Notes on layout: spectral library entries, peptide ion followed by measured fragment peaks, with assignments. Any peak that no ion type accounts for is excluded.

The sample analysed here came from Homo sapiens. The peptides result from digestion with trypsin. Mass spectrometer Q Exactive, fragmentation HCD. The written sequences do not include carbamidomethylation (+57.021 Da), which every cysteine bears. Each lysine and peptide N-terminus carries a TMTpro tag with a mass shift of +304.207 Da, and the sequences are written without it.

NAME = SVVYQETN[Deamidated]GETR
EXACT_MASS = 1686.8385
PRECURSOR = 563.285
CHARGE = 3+
m/z	Intensität (%)	Zuordnung
101.071	12	Q immonium
102.055	6	E immonium
112.087	4	R-NH3 immonium
136.076	100	Y immonium
158.092	8	y1-NH3
175.119	16	y1
187.071	3	internal-GE
217.082	2	internal-TN[Deamidated]
259.140	7	y2-NH3
276.166	24	y2
292.129	6	internal-YQ
305.214	8	whole tag
364.251	3	a1
392.246	36	b1
445.204	2	y4-NH3
462.230	32	y4
463.320	15	a2
473.304	10	b2-H2O
491.315	57	b2
560.229	2	y5-NH3
577.257	9	y5
590.383	57	b3
678.305	17	y6
725.452	3	a4
753.447	7	b4
789.336	5	y7-H2O
807.347	14	y7
917.398	2	y8-H2O
918.379	8	y8-NH3
935.404	4	y8
//
Est. probability: 99%

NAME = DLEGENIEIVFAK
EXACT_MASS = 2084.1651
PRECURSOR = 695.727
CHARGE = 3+
m/z	Intensität (%)	Zuordnung
102.055	26	E immonium
120.081	29	F immonium
159.076	5	internal-EG-CO
185.165	5	internal-IV-CO
187.071	19	internal-EG
200.139	9	internal-NI-CO
213.160	4	internal-IV
215.139	10	internal-LE-CO
226.082	6	internal-EN-H2O
228.134	5	internal-NI
243.134	13	internal-LE
244.092	6	internal-EN
283.103	5	internal-GEN-H2O
301.114	12	internal-GEN
305.214	12	whole tag
357.176	5	internal-ENI
420.241	25	b1
451.320	75	y1
522.357	61	y2
533.325	27	b2
634.373	4	a3
662.367	69	b3
669.425	58	y3
701.380	5	b4-H2O
719.389	38	b4
768.493	22	y4
820.436	7	a5
830.421	4	b5-H2O
848.431	53	b5
881.576	6	y5
934.480	8	a6
944.465	4	b6-H2O
945.454	6	b6-NH3
962.474	100	b6
1075.557	11	b7
1204.601	26	b8
//
Est. probability: 99%